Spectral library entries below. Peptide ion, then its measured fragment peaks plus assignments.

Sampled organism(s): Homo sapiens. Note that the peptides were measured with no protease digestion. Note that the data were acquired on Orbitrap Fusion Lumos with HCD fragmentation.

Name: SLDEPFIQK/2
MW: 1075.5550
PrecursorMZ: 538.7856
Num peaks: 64
120.081 16 imm. F
123.117 10
129.102 21 y1-H2O+
136.076 9
147.113 5 y1+
149.045 9
166.053 14
166.086 10
171.077 6
173.092 6
173.129 100 a2+
176.092 5
178.215 8
187.108 7
187.144 7
201.087 5
201.124 29 b2+
214.086 5
215.139 5
216.123 60
242.139 6
243.134 10
245.077 9
253.086 6
258.145 5 y2-NH3+
275.172 7 y2+
277.119 16
281.051 10
283.048 9
299.062 37
301.059 40
316.151 14 b3+
324.217 8
352.201 5
361.026 8
388.256 9 y3+
408.213 7
416.038 5
416.228 31
417.034 26
442.272 6
447.138 7
473.255 6
501.491 6
503.169 5
505.106 8
521.178 8
521.250 8
527.597 5
558.788 5
632.378 39 y5+
669.406 10
694.373 5
743.410 9 y6-H2O+
761.420 13 y6+
764.677 5
782.494 7
813.424 10
819.564 5
859.425 5 y7-NH3+
863.501 5
869.146 5
876.447 65 y7+
911.536 6
Conf.: confident, 99%

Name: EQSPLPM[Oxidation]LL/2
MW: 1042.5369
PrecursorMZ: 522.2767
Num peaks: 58
110.270 6
112.943 7
114.195 6
120.081 31
129.065 13
129.102 19
132.102 54 y1+
136.076 48
141.164 8
155.070 10
167.056 16
173.128 26
178.218 15
181.097 12
196.870 9
201.123 11
229.155 20
240.098 40 b2-H2O+
245.095 97
245.186 65 y2+
251.151 12
258.109 19 b2+
270.777 11
299.062 28
300.061 44
301.060 41
302.059 25
322.250 13
326.669 26
327.130 16 b3-H2O+
342.154 12
345.139 13 b3+
358.179 32 int. LPM[Oxidation]
396.323 27
397.307 15
399.925 10
400.184 15
418.037 21
424.183 27 b4-H2O+
425.276 18 y4-CH4SO+
434.182 12
455.233 29 int. PLPM[Oxidation]
489.273 100 y4+
505.376 15
509.271 19
513.295 12
537.270 22 b5-H2O+
542.266 14
555.278 62 b5+
600.313 19
635.279 28
635.413 17 y6-CH4SO+
698.104 10
770.351 17
781.346 14 b7-H2O+
786.442 12 y7+
798.348 11
799.362 15 b7+
Conf.: confident, 99%

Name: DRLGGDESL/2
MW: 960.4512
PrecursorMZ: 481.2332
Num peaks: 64
110.071 10
120.081 10
129.102 24
132.102 57 y1+
136.076 8
141.102 3
155.118 3
166.086 7
169.098 4
171.077 3
173.128 39
178.218 3
187.108 3
189.087 4 int. ES-CO
199.072 3 int. ES-H2O
201.123 12 y2-H2O+
205.118 6
217.082 6 int. ES
219.134 52 y2+
239.114 5
245.077 3 int. DE
255.109 8 b2-NH3+
272.135 3 b2+
275.126 3
300.192 6
368.139 8
379.683 5
380.751 3
385.221 3 b3+
389.099 3
389.139 3
406.679 3 b8-H2O++
442.244 3 b4+
449.226 4
449.262 8
452.166 3
471.792 3
472.230 3 parent-H2O++
498.739 7
499.262 10 b5+
513.230 6
516.289 3
542.307 3
590.267 4
612.308 3
614.289 71 b6+
620.325 3
628.301 3
632.400 3
643.414 4
661.304 12
715.337 31 a7+
743.255 3
743.332 100 b7+
756.499 3
760.496 7
784.358 4
786.373 3
794.341 3
800.350 3
802.368 28 a8+
812.353 37 b8-H2O+
830.363 68 b8+
929.471 3
Conf.: confident, 99%

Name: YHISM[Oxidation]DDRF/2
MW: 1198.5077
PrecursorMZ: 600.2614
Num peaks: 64
110.071 15 imm. H
120.081 10 imm. F
129.102 22
136.076 14 imm. Y
166.061 12
178.220 4
182.081 6
184.170 4
223.108 4
223.155 8 int. HI-CO
226.119 3
228.113 5
231.097 4
240.134 3
241.082 3
251.150 6 int. HI
259.091 4
260.197 6
269.113 5
273.135 15 a2+
275.125 4
284.103 22
299.204 3
301.129 100 b2+
322.188 7 y2+
414.214 25 b3+
437.216 14 y3+
446.203 3
472.204 24
486.732 12 y8-CH4SO++
487.193 7
508.144 3
518.729 35 y8++
526.728 5
531.279 4
534.262 3
552.244 3 y4+
554.272 3
559.755 4
567.807 4
568.267 11
572.285 6
582.742 4
591.298 4
625.318 4
678.347 3
688.837 3
699.353 5
722.310 31 y6-CH4SO+
735.373 4
752.327 4
753.426 5
761.872 10
763.304 5 b6+
786.310 41 y6+
817.385 4
827.407 5
835.395 48 y7-CH4SO+
835.912 3
857.413 5
858.414 5
866.460 4
899.392 62 y7+
939.405 4
Conf.: confident, 99%